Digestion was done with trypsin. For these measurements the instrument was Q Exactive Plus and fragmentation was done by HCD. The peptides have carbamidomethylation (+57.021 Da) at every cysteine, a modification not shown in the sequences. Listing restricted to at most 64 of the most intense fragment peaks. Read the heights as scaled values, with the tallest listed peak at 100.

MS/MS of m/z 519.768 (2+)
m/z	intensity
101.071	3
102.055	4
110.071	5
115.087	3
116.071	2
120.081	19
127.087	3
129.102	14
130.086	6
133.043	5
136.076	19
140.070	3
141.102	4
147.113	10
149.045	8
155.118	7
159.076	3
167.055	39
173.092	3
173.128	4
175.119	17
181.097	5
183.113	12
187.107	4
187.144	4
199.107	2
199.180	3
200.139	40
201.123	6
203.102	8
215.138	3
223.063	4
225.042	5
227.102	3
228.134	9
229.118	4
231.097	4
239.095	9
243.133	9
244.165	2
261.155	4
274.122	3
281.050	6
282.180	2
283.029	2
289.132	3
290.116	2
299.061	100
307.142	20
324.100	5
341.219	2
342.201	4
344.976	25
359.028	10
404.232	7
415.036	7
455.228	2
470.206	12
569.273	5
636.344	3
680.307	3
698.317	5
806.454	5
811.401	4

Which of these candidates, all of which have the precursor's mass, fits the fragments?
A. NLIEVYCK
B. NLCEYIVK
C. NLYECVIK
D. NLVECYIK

A, peptide NLIEVYCK. Matched b and y ion counts: 8 for A, 3 for B, 3 for C and 3 for D.

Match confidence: high, 99%
Ion assignments:
* 200.139 = a2
* 307.142 = y2
* 136.076 = imm Y
* 129.102 = y1-H2O
* 470.206 = y3
* 147.113 = y1
* 228.134 = b2
* 130.086 = y1-NH3
* 698.317 = y5
* 569.273 = y4
* 133.043 = imm C(cam)
* 102.055 = imm E
* 811.401 = y6
* 342.201 = internal-IEV
* 289.132 = y2-H2O
* 680.307 = y5-H2O
* 341.219 = b3
* 290.116 = y2-NH3